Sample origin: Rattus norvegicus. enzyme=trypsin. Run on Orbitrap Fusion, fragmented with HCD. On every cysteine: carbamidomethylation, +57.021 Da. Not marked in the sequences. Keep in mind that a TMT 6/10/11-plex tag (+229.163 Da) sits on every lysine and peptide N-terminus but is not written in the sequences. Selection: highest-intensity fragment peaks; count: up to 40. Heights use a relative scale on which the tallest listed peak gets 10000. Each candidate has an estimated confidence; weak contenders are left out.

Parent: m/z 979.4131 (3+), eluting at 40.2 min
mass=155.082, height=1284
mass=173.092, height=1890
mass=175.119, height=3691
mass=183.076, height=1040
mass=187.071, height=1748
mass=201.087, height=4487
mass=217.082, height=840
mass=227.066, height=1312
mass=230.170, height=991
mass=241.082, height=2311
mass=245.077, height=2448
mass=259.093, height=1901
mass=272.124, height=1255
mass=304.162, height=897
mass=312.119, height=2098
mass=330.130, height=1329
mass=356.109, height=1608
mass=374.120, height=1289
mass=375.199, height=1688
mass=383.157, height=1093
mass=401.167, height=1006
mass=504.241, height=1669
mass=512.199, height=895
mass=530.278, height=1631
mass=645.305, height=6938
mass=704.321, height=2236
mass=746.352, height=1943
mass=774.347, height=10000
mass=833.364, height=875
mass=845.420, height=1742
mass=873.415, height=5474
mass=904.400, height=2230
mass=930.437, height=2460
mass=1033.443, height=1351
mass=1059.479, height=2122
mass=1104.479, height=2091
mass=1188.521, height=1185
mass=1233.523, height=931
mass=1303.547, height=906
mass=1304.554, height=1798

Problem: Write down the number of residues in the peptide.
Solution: It contains 26 residues.

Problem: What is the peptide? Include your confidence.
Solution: GGGEDEVGEEDEEAAEAEAEAEEAER
Confidence: firm, 99%

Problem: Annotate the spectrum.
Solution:
774.347,b6
645.305,b5
873.415,b7
201.087,internal EA
175.119,y1
930.437,b8
245.077,internal ED
241.082,internal EE-18
704.321,y6
904.400,y8
1059.479,b9
312.119,internal EEA-18
1104.479,y10
746.352,a6
259.093,internal EE
173.092,internal EA-28
1304.554,y12
187.071,internal GE
845.420,a7
375.199,y3
504.241,y4
530.278,b4
356.109,internal EDE-18
1033.443,y9
330.130,internal EEA
227.066,internal ED-18
374.120,internal EDE
272.124,internal EAA
1188.521,b10
183.076,internal EA-18
401.167,internal DEVG
230.170,intact tag
1233.523,y11
1303.547,b11
304.162,y2
833.364,y7
217.082,internal ED-28

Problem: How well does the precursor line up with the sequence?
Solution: Theoretical m/z 979.4128; mass error +0.3 ppm.